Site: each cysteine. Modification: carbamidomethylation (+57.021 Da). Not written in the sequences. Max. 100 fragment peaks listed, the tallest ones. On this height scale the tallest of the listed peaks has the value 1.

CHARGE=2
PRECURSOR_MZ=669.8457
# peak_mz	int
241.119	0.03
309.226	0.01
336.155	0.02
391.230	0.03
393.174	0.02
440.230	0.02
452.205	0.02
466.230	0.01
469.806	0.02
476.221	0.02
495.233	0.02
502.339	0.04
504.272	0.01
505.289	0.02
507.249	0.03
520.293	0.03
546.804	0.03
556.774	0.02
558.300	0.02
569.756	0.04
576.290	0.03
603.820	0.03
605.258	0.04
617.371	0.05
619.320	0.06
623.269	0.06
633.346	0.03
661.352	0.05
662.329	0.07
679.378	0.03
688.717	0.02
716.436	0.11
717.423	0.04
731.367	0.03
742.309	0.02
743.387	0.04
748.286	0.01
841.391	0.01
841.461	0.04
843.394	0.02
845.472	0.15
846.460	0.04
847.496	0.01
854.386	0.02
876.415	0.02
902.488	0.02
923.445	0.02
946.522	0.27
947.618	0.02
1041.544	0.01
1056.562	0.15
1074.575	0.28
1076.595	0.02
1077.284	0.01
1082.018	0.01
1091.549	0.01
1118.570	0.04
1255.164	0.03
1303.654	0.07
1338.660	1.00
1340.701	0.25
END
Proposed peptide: TYQTEVDK(+86.04)LR (90%)
Mods: hydroxyisobutyrylation on K8; Monoisotopic mass: 1337.6827 Da; Share of listed intensity explained: 33%; Bond coverage: 7 of 9; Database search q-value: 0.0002; Residues whose order the peaks leave open: K8-R10
Marked peaks: y8 at 1074.575; y7 at 946.522; y8-H2O at 1056.562; y6 at 845.472; y5 at 716.436; y9^2 at 619.320; b5 at 623.269; y4 at 617.371; b5-H2O at 605.258; y3 at 502.339; b3 at 393.174; b4-H2O at 476.221

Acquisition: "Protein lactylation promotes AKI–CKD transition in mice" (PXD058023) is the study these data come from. The sample analysed here came from Mus musculus. Conditions of this sample: material: kidney. Peptides were generated by digestion with trypsin. The peptides were measured on timsTOF Pro. Fragment peaks have been charge-reduced to 1+ wherever their charge could be determined.